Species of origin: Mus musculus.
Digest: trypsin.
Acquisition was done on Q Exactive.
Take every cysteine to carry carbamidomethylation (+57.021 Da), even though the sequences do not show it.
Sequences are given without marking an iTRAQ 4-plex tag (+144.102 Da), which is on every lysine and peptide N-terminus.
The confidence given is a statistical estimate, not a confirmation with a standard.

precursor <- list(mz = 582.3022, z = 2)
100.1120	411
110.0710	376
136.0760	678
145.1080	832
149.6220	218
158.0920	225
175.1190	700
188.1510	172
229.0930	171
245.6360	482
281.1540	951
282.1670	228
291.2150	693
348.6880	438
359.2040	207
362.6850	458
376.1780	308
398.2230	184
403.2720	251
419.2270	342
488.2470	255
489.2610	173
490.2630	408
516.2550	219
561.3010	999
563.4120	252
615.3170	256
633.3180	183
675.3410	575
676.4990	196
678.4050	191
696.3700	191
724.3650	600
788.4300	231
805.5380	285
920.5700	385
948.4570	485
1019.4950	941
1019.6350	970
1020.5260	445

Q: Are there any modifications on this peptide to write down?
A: No modifications to list.

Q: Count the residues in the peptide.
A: Its length is 10 residues.

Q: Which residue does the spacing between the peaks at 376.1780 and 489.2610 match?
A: The match is leucine or isoleucine (L/I): gap 113.0830, residue mass 113.0841.

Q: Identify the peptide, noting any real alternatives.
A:
1. ACIGSPTSAR [very strong, 99%]

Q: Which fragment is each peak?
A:
ion	m/z
y(1)	175.1190
y(7)	675.3410
y(8)	788.4300
y(9)	948.4570
b(2)	376.1780
b(3)	489.2610
b(5)	633.3180
y(1)-NH3	158.0920
a(1)	188.1510
intact tag	145.1080

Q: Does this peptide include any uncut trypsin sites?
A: Zero missed sites.